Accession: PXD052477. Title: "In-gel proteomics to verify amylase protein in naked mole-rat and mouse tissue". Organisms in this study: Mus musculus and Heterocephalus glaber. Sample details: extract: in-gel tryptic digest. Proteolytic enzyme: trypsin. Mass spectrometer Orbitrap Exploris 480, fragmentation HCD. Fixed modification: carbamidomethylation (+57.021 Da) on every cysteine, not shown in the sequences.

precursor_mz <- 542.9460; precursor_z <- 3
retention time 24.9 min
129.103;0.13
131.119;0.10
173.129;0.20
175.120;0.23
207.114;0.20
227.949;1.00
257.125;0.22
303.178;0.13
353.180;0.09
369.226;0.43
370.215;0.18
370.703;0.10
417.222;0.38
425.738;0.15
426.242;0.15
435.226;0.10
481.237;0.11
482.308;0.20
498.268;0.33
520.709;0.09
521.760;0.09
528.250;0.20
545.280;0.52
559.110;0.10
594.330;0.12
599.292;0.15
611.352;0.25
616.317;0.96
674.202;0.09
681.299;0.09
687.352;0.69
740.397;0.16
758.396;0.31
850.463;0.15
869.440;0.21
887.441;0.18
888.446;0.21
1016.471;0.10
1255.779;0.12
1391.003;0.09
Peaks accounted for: 175.120 is y1 +R | 303.178 is y2 +Q | 417.222 is y3 +N | 545.280 is y4 +Q | 616.317 is y5 +A | 687.352 is y6 +A | 758.396 is y7 +A | 887.441 is y8 +E | 1016.471 is y9 +E | 370.215 is b3 +LQQ | 498.268 is b4 +Q | 611.352 is b5 +L | 740.397 is b6 +E | 869.440 is b7 +E | 528.250 is y4-NH3 | 599.292 is y5-NH3 | 353.180 is b3-NH3 | 481.237 is b4-NH3 | 594.330 is b5-NH3 | 257.125 is int QQ
Top hit: LQQQLEEAAAQNQR
Confidence: 0.99
Not ruled out: nothing close
Modifications: none
Molecular formula: C66H111N23O25
Precursor error: +2.5 ppm
Matched intensity: 59%
Order not fixed by the main ion series: L1-Q3